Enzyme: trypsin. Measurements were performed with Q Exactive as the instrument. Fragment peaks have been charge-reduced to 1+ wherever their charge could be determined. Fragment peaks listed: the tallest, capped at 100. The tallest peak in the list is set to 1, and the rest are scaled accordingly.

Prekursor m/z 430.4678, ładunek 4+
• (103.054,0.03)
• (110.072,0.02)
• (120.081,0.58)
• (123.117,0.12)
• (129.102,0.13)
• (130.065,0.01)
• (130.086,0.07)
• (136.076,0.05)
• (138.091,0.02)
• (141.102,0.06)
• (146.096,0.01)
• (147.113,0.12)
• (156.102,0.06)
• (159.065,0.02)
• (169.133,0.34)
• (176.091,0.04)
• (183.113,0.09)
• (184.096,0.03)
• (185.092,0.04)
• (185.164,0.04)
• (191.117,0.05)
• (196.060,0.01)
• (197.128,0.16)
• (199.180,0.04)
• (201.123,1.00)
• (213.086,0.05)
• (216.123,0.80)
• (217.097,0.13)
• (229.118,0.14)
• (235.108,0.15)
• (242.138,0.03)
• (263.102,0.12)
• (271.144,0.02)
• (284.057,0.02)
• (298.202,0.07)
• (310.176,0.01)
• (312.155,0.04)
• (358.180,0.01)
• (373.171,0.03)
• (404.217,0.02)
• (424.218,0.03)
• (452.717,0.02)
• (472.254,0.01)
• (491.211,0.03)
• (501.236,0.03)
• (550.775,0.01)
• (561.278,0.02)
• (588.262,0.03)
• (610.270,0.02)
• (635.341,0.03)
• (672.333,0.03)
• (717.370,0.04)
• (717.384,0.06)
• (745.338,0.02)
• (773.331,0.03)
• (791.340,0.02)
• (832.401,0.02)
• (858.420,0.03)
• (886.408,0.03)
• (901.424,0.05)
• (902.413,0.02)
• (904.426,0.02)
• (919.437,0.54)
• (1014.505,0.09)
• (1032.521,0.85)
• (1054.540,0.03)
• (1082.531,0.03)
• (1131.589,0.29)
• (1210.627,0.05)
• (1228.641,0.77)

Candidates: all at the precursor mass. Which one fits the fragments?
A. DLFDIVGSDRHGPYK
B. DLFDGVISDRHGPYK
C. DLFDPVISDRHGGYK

Answer: C

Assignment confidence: confident, 99%
Identified fragments:
H immonium: 110.07
F immonium: 120.08
y1-H2O: 129.10
y1-NH3: 130.09
Y immonium: 136.08
y1: 147.11
internal-PV-CO: 169.13
internal-DP-CO: 185.09
internal-PV: 197.13
a2: 201.12
internal-DP: 213.09
b2: 229.12
internal-FD-CO: 235.11
internal-FD: 263.10
y2: 310.18
internal-DPV: 312.16
b3-H2O: 358.18
y4: 424.22
internal-ISDR: 472.25
b4: 491.21
y5: 561.28
b5: 588.26
y12^2+: 672.33
y6: 717.38
y7: 832.40
y8-H2O: 901.42
y8-NH3: 902.41
y8: 919.44
y9-H2O: 1014.51
y9: 1032.52
y10: 1131.59
y11-H2O: 1210.63
y11: 1228.64